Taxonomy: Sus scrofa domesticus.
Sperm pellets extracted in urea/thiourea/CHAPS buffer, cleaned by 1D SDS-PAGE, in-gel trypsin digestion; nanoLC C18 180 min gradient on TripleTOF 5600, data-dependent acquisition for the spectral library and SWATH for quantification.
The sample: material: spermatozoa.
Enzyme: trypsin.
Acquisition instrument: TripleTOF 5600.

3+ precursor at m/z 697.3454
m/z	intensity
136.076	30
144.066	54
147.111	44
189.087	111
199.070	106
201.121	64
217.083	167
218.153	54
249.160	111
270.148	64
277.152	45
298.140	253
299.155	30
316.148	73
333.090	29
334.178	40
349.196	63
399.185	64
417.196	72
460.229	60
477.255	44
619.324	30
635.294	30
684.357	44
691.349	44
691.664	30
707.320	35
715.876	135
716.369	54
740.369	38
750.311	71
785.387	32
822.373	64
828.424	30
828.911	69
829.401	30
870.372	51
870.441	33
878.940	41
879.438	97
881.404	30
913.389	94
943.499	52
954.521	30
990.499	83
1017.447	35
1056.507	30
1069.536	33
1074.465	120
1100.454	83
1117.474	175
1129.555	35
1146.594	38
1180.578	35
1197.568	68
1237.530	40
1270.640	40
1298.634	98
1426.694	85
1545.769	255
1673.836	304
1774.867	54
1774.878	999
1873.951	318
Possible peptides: {"DTVTQDNGIRPSSLEQMAK": "99%"}
PTMs: none
Precursor mass error: +1.6 ppm
Share of listed intensity explained: 66%
Cleavages seen: 12 of 18
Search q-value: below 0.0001
Precursor neutral mass: 2089.014 Da
Fragment assignments: y1 = 147.111; a2 = 189.087; b2-H2O = 199.070; y2-NH3 = 201.121; b2 = 217.083; y2 = 218.153; b3-H2O = 298.140; b3 = 316.148; y3 = 349.196; b4-H2O = 399.185; b4 = 417.196; y4-NH3 = 460.229; y4 = 477.255; precursor-H2O^3 = 691.349; precursor-NH3^3 = 691.664; y13^2 = 715.876; y15-H2O^2 = 828.424; y15-NH3^2 = 828.911; y16-H2O^2 = 878.940; y16-NH3^2 = 879.438; y9 = 990.499; y10-NH3 = 1129.555; y10 = 1146.594; b11-NH3 = 1180.578; b11 = 1197.568; y14 = 1545.769; y15 = 1673.836; y16 = 1774.878; y17 = 1873.951